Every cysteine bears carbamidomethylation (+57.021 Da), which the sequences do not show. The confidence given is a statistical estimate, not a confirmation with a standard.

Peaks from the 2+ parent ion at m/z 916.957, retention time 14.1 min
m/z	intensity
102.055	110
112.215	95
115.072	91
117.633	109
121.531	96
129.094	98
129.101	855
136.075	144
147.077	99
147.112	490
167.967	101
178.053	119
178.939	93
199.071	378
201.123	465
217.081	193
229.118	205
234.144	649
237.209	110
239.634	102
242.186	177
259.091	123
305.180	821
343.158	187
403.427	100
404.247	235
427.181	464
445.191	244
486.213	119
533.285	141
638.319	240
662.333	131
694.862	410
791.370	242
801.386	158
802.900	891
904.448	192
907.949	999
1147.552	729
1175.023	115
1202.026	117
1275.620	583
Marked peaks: 147.11 y1 +K, 234.14 y2 +S, 305.18 y3 +A, 404.25 y4 +V, 533.29 y5 +E, 662.33 y6 +E, 791.37 y7 +E, 904.45 y8 +I, 1147.55 y10 +DQ, 1275.62 y11 +K, 638.32 y11++, 694.86 y12++ +L, 802.90 y14++ +SE, 229.12 b2 +EV, 445.19 b4 +SE, 801.39 b7 +LKD, 129.10 y1-H2O, 427.18 b4-H2O, 102.06 a1, 201.12 a2, 907.95 precursor-H2O++, 199.07 int SE-H2O, 217.08 int SE, 242.19 int LK, 259.09 int EE, 486.21 int DQIE
First choice: EVSELKDQIEEEVASK
Est. probability: 99%
Formula: C77H129N19O32; Calculated monoisotopic mass: 1831.9051 Da; Share of listed intensity explained: 85%; Bonds covered: 13 of 15; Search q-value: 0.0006; From protein: Myosin-2 heavy chain (mhcA, P08799); Residues: 1319-1334; Taxon: Dictyostelium discoideum; Neutral mass: 1831.899 Da; Residues the ladder does not order: E1-V2, S3-E4

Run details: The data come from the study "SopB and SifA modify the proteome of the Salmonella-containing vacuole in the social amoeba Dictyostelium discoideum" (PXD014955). The study's record names Dictyostelium discoideum and Salmonella enterica subsp. enterica serovar Typhimurium str. 14028S. Digestion: trypsin. Recorded with HCD fragmentation (instrument: Q Exactive).